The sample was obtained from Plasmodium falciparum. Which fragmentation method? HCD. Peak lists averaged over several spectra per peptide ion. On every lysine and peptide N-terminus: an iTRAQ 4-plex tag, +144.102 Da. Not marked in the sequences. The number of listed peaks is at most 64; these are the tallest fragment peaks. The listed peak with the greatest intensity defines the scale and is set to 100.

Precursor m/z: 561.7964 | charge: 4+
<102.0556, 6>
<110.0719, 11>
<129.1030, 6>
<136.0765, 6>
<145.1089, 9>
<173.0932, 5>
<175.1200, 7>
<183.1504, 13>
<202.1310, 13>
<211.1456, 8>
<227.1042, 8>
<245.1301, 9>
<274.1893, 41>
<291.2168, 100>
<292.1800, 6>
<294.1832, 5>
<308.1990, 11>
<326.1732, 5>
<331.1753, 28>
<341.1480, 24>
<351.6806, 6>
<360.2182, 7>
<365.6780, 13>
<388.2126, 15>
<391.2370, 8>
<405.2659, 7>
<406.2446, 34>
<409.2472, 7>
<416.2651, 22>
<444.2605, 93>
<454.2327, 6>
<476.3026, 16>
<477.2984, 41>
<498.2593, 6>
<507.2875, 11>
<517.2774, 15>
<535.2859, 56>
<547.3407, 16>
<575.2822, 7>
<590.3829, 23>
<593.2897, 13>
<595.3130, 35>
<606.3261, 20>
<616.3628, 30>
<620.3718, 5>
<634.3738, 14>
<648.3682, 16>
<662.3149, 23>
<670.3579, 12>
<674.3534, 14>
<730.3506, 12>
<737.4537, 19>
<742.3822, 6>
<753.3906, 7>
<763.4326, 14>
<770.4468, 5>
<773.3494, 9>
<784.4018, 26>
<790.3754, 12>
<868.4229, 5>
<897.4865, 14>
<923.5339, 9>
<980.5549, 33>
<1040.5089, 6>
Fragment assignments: 291.2168: y1; 444.2605: b3; 535.2859: y3; 274.1893: y1-17; 595.3130: int(PPLTAD); 406.2446: y2; 331.1753: b2; 784.4018: b6; 341.1480: int(PEN); 416.2651: a3; 606.3261: y4; 517.2774: y3-18; 674.3534: y11(2+); 897.4865: b7; 183.1504: int(IP-28); 670.3579: b5; 308.1990: int(LPP); 145.1089: cleaved tag; 211.1456: int(IP); 227.1042: int(PE); 753.3906: y5; 409.2472: int(PPLT); 454.2327: int(IPEN); 1040.5089: y8; 498.2593: int(PLTAD); 102.0556: immonium E; 173.0932: int(TA); 868.4229: y6
Likeliest peptide: DAIPENLPPLTADFAEDK [confident, 99%]
Modifications: only the fixed ones | Chemical formula: C95[13C]6H158N22[15N]2O33 | Share of listed intensity explained: 58% | Cleavages seen: 12 of 17